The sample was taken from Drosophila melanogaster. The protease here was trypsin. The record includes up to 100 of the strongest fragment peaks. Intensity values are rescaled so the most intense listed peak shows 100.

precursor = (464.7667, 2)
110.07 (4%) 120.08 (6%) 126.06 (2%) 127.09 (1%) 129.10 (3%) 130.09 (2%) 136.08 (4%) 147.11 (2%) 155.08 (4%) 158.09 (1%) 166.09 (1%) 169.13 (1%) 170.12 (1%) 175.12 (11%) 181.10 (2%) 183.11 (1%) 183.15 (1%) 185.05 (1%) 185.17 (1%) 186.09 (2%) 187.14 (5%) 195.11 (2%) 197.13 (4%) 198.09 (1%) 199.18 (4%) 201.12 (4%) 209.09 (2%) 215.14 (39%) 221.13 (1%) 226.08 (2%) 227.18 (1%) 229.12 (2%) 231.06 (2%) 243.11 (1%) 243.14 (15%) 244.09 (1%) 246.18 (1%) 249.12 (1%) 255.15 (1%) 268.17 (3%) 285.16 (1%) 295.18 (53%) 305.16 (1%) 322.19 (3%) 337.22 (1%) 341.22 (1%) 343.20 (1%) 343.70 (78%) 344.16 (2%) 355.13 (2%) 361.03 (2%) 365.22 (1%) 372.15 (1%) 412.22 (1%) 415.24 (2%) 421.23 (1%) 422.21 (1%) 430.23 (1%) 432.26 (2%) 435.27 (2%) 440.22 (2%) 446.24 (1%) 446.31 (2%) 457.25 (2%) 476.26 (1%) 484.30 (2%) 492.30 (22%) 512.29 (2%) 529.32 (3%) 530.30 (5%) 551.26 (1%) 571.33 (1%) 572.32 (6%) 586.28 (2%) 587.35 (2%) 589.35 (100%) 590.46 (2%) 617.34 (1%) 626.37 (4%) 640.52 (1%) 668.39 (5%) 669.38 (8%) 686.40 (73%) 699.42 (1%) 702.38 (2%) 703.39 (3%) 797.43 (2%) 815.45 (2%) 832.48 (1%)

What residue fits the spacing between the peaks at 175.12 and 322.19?
They sit 147.07 apart, and that matches phenylalanine (F) (residue mass 147.07).

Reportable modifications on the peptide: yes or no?
Negative.

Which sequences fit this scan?
LEPPGLFR, 99%

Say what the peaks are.
- 120.08: imm. F
- 127.09: int(PG-CO)
- 155.08: int(PG)
- 158.09: y1-NH3
- 175.12: y1
- 195.11: int(PP)
- 215.14: a2
- 243.14: b2
- 268.17: int(PGL)
- 295.18: y5²⁺
- 305.16: y2-NH3
- 322.19: y2
- 343.70: y6²⁺
- 365.22: int(PPGL)
- 415.24: int(PGLF)
- 435.27: y3
- 492.30: y4
- 512.29: int(PPGLF)
- 572.32: y5-NH3
- 589.35: y5
- 669.38: y6-NH3
- 686.40: y6
- 797.43: y7-H2O
- 815.45: y7

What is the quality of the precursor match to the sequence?
Calculation gives m/z 464.7662, hence an error of +1.1 ppm.

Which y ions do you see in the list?
y1, y2, y3, y4, y5, y6 and y7.

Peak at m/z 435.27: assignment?
The peak at m/z 435.27 comes from y3, that is, the last 3 residues (LFR), charge 1+.

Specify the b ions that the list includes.
b2.